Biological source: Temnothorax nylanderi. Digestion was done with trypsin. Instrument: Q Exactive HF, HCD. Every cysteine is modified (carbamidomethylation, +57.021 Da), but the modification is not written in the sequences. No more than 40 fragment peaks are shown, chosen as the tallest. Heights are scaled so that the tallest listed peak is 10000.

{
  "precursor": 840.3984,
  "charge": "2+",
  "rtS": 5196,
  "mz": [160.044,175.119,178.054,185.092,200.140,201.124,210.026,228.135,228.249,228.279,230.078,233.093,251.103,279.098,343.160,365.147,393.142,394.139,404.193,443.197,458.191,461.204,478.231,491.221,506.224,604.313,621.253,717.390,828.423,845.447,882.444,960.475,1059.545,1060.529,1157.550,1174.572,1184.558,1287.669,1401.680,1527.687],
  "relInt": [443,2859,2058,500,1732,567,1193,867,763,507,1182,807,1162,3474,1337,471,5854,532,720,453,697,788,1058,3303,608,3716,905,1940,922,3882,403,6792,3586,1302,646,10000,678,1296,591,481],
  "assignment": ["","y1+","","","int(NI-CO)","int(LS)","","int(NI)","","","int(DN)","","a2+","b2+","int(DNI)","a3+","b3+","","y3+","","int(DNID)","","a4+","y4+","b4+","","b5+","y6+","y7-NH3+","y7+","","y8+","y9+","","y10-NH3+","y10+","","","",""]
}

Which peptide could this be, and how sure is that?
1) YDNIDVDQILSNDR - secure, 99%

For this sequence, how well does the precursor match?
Using the theoretical m/z of 840.3972, one obtains an error of +1.4 ppm.

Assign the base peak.
Peak m/z 1174.572 -> y10+: the last 10 residues (DVDQILSNDR), charge 1+.